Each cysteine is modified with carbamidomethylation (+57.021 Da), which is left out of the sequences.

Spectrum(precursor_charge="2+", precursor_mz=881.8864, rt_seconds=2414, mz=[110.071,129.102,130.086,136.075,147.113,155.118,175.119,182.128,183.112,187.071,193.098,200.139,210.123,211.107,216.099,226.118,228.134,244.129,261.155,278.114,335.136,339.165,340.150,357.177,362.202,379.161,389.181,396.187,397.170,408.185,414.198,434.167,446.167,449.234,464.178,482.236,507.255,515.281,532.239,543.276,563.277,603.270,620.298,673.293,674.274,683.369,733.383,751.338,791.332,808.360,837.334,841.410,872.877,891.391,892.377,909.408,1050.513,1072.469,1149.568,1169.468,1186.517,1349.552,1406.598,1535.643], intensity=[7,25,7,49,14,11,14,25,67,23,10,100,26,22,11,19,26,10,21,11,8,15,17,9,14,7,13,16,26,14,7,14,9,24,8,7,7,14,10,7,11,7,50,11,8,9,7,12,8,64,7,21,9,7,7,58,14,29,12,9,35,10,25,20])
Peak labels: y1+ 147.113 | y2+ 261.155 | y3+ 362.202 | y4+ 449.234 | y5+ 563.277 | y6+ 620.298 | y7+ 751.338 | y8+ 808.360 | y9+ 909.408 | y10+ 1072.469 | y11+ 1186.517 | y13+ 1406.598 | y14+ 1535.643 | b2+ 228.134 | b3+ 357.177 | b4+ 414.198 | y1-H2O+ 129.102 | y1-NH3+ 130.086 | y2-NH3+ 244.129 | y6-NH3+ 603.270 | y8-NH3+ 791.332 | y9-H2O+ 891.391 | y9-NH3+ 892.377 | b2-H2O+ 210.123 | b2-NH3+ 211.107 | b3-H2O+ 339.165 | b3-NH3+ 340.150 | b4-H2O+ 396.187 | b4-NH3+ 397.170 | b6-H2O+ 673.293 | b6-NH3+ 674.274 | b7-NH3+ 837.334 | a2+ 200.139 | parent-H2O++ 872.877 | int. EG 187.071 | int. TN 216.099 | int. YN 278.114 | int. GYN 335.136 | int. NYT 379.161 | int. EGYN 464.178 | immonium Y 136.075
Assignment: QVEGYNYTGMGNSTNK
Conf.: almost certain, 99%
Other possibilities: none found
Modified residues: none | Monoisotopic mass: 1761.7628 Da | Error: -2.6 ppm | Share of listed intensity explained: 73% | Source protein: ATP-dependent RNA helicase A (DHX9, Q08211) | Observed mass: 1761.758 Da | Residues whose order the peaks leave open: Q1-V2

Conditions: The sample is from Homo sapiens. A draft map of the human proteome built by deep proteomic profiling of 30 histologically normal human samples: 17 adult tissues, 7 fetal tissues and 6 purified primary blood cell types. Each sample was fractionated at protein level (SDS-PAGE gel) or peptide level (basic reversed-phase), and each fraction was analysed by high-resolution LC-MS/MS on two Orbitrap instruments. The peptide ions were fragmented by HCD.